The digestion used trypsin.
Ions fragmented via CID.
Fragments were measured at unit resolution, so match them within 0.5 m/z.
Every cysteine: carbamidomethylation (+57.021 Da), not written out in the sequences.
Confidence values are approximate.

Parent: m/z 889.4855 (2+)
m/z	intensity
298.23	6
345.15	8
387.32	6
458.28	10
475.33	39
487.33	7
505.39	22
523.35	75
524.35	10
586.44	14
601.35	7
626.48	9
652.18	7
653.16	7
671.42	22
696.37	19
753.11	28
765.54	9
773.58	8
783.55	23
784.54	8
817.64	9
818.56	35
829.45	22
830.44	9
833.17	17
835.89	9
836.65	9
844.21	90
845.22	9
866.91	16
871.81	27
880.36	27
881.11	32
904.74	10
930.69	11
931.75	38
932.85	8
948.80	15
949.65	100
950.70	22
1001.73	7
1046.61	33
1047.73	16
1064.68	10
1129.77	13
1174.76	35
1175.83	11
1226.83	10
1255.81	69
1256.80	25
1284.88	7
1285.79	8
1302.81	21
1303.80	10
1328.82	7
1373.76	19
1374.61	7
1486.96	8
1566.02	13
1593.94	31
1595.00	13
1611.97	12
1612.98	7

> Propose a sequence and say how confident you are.
LCLAQQDIFR[Label:13C(6)15N(4)]PQLR[Label:13C(6)15N(4)] (99%)

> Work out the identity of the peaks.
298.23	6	y2
345.15	8	unknown
387.32	6	b3
458.28	10	b4
475.33	39	y7(2+)
487.33	7	unknown
505.39	22	y4-H2O
523.35	75	y4
524.35	10	y4 13C
586.44	14	b5
601.35	7	unknown
626.48	9	unknown
652.18	7	unknown
653.16	7	unknown
671.42	22	y5-H2O
696.37	19	b6-H2O
753.11	28	y12(2+)
765.54	9	unknown
773.58	8	unknown
783.55	23	unknown
784.54	8	unknown
817.64	9	unknown
818.56	35	y6-H2O
829.45	22	b7
830.44	9	b7 13C
833.17	17	y13(2+)
835.89	9	unknown
836.65	9	unknown
844.21	90	unknown
845.22	9	unknown
866.91	16	unknown
871.81	27	unknown
880.36	27	precursor-H2O(2+)
881.11	32	unknown
904.74	10	unknown
930.69	11	unknown
931.75	38	unknown
932.85	8	unknown
948.80	15	unknown
949.65	100	y7
950.70	22	y7 13C
1001.73	7	unknown
1046.61	33	unknown
1047.73	16	unknown
1064.68	10	y8
1129.77	13	unknown
1174.76	35	unknown
1175.83	11	unknown
1226.83	10	unknown
1255.81	69	b10
1256.80	25	b10 13C
1284.88	7	unknown
1285.79	8	unknown
1302.81	21	y10-H2O
1303.80	10	unknown
1328.82	7	unknown
1373.76	19	y11-H2O
1374.61	7	y11-H2O 13C
1486.96	8	y12-H2O
1566.02	13	unknown
1593.94	31	b13
1595.00	13	b13 13C
1611.97	12	unknown
1612.98	7	unknown

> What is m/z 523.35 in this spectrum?
Identity of m/z 523.35: y4 - the last 4 residues (PQLR), charge 1+.

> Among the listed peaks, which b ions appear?
b3, b4, b5, b7, b10 and b13.

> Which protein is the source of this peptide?
Phosphoenolpyruvate-protein phosphotransferase (ptsI, P51183), residues 364 to 377; number of other genes with the same peptide: 2.